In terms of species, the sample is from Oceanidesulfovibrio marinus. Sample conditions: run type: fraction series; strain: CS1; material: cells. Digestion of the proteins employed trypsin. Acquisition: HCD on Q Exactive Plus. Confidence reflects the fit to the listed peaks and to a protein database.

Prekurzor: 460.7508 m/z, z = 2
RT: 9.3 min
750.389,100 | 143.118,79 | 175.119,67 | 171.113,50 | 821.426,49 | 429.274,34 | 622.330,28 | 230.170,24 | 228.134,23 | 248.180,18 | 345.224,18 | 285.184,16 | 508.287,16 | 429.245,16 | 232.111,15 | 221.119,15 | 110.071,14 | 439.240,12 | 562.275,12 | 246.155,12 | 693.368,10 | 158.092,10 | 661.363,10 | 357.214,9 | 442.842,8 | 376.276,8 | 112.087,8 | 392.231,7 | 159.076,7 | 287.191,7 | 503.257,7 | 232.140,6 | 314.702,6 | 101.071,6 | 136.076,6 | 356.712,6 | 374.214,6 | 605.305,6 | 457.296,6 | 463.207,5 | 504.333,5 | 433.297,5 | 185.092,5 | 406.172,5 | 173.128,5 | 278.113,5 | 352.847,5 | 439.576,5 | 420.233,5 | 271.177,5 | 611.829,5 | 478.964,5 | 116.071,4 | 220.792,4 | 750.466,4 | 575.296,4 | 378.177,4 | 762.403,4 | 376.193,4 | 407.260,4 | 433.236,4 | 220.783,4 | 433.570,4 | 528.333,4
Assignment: VAGANYVAR (near certain)
Calculated monoisotopic mass: 919.4876 Da
Error: -0.6 ppm
Intensity explained: 57%
Cleavages seen: 8 of 8
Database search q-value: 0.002
Precursor neutral mass: 919.487 Da
Peak assignments: 750.389 y7, 143.118 a2, 175.119 y1, 171.113 b2, 821.426 y8, 622.330 y5, 228.134 b3, 345.224 y3, 508.287 y4, 246.155 y2, 693.368 y6, 158.092 y1-NH3, 112.087 immonium R-NH3, 136.076 immonium Y, 605.305 y5-NH3, 406.172 int GANY, 278.113 int NY